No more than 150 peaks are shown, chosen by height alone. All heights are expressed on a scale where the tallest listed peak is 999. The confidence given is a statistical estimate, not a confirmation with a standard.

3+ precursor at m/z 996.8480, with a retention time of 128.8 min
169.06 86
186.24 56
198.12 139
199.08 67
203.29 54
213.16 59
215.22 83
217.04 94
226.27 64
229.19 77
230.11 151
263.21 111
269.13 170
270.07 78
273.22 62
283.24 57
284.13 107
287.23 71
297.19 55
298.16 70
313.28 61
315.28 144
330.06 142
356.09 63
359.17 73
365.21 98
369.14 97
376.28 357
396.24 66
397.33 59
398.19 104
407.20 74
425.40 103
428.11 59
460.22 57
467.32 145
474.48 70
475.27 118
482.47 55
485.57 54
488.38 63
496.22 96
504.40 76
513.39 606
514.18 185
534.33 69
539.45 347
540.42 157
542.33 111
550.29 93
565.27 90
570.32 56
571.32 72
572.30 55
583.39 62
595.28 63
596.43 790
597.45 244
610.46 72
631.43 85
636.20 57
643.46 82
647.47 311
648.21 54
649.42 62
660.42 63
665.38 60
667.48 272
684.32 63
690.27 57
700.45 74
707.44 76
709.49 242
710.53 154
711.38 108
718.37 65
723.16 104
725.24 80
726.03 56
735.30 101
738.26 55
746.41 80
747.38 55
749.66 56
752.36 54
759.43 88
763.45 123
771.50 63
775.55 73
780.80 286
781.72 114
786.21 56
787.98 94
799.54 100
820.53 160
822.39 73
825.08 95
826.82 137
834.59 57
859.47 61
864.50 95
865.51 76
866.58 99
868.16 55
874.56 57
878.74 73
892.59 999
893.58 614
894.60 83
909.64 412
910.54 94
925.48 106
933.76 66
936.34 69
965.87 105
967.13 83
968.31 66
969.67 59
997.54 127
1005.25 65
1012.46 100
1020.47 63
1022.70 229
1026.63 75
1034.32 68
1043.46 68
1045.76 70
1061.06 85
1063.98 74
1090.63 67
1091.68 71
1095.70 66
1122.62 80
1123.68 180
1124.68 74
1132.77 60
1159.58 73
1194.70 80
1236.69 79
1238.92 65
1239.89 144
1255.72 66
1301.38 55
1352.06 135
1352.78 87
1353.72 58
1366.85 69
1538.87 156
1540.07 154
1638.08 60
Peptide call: (+229.16)-GPEPGPQPTM(+15.99)EGDVLDTLEALGYK(+229.16)
ID confidence: 0.99
Mods: a TMT 6/10/11-plex tag on the N-terminus, oxidation on M10 and a TMT 6/10/11-plex tag on K24
Error: +0.6 ppm
Bonds covered: 15 of 23
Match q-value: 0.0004
From protein: Protein FAM98B (FAM98B, Q52LJ0)
Protein positions: 3-26
Measured neutral mass: 2987.522 Da
Order taken from the database: P2-E3, P6-Q7, P8-T9, M10-E11, G12-D13, V14-D16, E19-A20
Marked peaks: 376.28 y1, 539.45 y2, 596.43 y3, 709.49 y4, 909.64 y6, 1022.70 y7, 1123.68 y8, 287.23 b1, 513.39 b3, 610.46 b4, 667.48 b5, 892.59 b7, 1090.63 b9, 1366.85 b11, 1538.87 b13, 649.42 b5-H2O, 874.56 b7-H2O, 1352.06 y23²⁺ or y10, 540.42 y2 isotope, 597.45 y3 isotope, 893.58 b7 isotope, 910.54 y6 isotope, 1124.68 y8 isotope, 1540.07 b13 isotope

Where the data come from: Organism(s): Homo sapiens. The peptides come from proteins digested with trypsin. Fragmentation by HCD; spectra measured on Orbitrap Fusion. MS2 resolution: low (0.5 m/z tolerance).